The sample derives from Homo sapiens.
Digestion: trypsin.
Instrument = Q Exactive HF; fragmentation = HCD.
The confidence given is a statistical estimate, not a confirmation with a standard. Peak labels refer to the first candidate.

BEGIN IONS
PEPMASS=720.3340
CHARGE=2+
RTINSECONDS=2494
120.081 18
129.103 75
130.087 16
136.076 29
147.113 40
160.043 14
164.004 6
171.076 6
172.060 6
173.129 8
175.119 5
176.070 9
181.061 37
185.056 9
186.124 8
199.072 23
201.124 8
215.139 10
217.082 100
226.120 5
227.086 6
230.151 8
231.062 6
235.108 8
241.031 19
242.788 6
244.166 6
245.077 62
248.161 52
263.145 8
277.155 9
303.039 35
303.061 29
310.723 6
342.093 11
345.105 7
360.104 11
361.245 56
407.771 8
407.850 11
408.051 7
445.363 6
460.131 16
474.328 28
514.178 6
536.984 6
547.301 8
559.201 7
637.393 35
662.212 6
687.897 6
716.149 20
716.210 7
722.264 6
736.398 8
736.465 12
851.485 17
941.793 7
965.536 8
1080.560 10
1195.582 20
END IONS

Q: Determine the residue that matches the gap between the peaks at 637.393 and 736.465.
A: For a gap of 99.072, the match is valine (V), with residue mass 99.068.

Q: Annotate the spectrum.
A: y1 +K 147.113; y2 +T 248.161; y3 +L 361.245; y4 +I 474.328; y5 +Y 637.393; y6 +V 736.465; y7 +D 851.485; y8 +N 965.536; y9 +D 1080.560; y10 +D 1195.582; b2 +DE 245.077; b3 +D 360.104; y1-H2O 129.103; y1-NH3 130.087; y2-H2O 230.151; b3-H2O 342.093; a2 217.082; internal-LT 215.139; internal-DD 231.062; internal-YI 277.155; internal-DDN 345.105; internal-DDND 460.131; immonium Y 136.076

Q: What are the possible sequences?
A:
1. DEDDNDVYILTK (0.99)

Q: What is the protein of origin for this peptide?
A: Importin-5 (IPO5, O00410), residues 830 to 841.

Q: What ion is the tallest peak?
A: m/z 217.082 is a2: the first 2 residues (DE), charge 1+, minus CO.

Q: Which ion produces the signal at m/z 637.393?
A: Peak at m/z 637.393, assigned y5: the last 5 residues (YILTK), charge 1+.